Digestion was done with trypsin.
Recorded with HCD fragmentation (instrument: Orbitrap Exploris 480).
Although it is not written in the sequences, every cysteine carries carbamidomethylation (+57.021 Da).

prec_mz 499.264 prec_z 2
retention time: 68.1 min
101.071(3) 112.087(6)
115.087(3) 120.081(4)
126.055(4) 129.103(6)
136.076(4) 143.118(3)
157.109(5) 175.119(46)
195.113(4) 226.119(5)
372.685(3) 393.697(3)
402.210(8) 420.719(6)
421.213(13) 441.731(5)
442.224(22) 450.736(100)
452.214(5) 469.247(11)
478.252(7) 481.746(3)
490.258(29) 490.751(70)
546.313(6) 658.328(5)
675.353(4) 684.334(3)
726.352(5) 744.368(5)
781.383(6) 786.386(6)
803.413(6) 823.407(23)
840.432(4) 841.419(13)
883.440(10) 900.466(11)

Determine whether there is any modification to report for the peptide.
No modifications to list.

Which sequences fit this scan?
PPQESQRR - 99%

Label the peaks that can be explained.
Imm-Q (101.071); Imm-R-NH3 (112.087); y1-H2O (157.109); y1 (175.119); b2 (195.113); int PQ (226.119); y6-NH3^2 (393.697); y6^2 (402.210); y7-H2O^2 (441.731); y7-NH3^2 (442.224); y7^2 (450.736); b4 (452.214); prec-H2O^2 (490.258); prec-NH3^2 (490.751); y4 (546.313); y5-NH3 (658.328); y5 (675.353); int PQESQR (726.352); y6-NH3 (786.386); y6 (803.413); b7 (823.407); y7-NH3 (883.440); y7 (900.466)